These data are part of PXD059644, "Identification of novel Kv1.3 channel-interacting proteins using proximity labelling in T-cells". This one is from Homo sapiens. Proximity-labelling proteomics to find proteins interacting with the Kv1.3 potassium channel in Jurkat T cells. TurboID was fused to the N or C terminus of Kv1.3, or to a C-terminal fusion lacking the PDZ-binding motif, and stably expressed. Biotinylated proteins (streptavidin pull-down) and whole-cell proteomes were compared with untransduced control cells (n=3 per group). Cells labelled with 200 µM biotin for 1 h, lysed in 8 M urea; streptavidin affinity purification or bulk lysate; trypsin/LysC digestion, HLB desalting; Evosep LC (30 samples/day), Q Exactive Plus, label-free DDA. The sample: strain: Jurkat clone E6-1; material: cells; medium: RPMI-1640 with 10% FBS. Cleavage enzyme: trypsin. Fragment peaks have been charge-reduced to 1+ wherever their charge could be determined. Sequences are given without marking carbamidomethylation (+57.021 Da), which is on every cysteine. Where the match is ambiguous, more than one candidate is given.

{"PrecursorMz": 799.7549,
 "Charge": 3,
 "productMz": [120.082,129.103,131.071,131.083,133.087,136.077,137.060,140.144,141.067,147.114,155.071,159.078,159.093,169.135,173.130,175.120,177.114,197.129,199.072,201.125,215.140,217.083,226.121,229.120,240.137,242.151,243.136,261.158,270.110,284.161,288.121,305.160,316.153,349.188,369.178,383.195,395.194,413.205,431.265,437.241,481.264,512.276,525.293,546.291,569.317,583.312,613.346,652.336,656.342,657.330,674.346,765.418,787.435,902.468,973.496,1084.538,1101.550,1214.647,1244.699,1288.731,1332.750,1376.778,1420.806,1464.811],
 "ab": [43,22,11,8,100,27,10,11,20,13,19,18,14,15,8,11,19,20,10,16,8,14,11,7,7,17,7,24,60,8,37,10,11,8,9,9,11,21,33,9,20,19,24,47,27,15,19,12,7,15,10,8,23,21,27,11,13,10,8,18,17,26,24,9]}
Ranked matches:
1) ASELPVSEVASILQADLQN[Deamidated]GLNK	confident
Modified residues: deamidation on N19; Calculated mass: 2396.2435 Da; Backbone bonds with an ion: 12 of 22; Protein's organism: Homo sapiens; Measured neutral mass: 2396.243 Da
Identified fragments: y1-H2O at 129.103, y2 2+ at 131.083, b2-H2O at 141.067, y1 at 147.114, b2 at 159.078, y2 at 261.158, b3-H2O at 270.110, int(PVS) at 284.161, b3 at 288.121, int(VSE) at 316.153, b4-H2O at 383.195, int(PVSE) at 413.205, y4 at 431.265, int(PVSEV) at 512.276, y5 at 546.291, int(PVSEVA) at 583.312, y6-NH3 at 657.330, y6 at 674.346, y7 at 787.435, y8 at 902.468, y9 at 973.496, y10-NH3 at 1084.538, y10 at 1101.550, y11 at 1214.647